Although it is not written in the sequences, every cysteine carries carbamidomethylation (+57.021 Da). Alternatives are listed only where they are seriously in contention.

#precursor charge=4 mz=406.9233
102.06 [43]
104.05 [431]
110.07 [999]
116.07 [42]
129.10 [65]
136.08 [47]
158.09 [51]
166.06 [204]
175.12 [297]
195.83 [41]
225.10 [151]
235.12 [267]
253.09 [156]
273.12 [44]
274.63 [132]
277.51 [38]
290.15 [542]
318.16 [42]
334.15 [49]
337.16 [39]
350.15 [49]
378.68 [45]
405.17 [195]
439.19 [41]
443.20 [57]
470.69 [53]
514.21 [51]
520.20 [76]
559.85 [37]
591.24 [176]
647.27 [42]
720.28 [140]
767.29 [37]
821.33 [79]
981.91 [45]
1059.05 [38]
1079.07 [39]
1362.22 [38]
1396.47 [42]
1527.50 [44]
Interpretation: MPHDVSHTEADDDR
Probability correct: 99%
Mods: none | Formula: C64H97N21O27S | Share of listed intensity explained: 78% | Species: Homo sapiens | Precursor neutral mass: 1623.664 Da | Residues the ladder does not order: M1-S6
Fragment annotation: 102.06 is imm. E; 104.05 is imm. M; 110.07 is imm. H; 158.09 is y1-NH3; 175.12 is y1; 225.10 is int SH; 235.12 is int PH; 253.09 is int HD; 273.12 is y2-NH3; 290.15 is y2; 334.15 is b6^2+; 350.15 is int PHD; 405.17 is y3; 439.19 is int HDVS; 470.69 is y8-H2O^2+; 514.21 is y9-H2O^2+; 520.20 is y4; 591.24 is y5; 720.28 is y6; 821.33 is y7

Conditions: Sample organism: Homo sapiens. Sample details: strain: EBV-transformed B-lymphoblastoid cell line; material: cells; medium: RPMI with 10% fetal calf serum; extract: HLA-DQ bound peptides, anti-DQ affinity purification and acid elution; method: nano-LC C18, Q Exactive data-dependent acquisition, positive mode. Peptide fragmentation: HCD.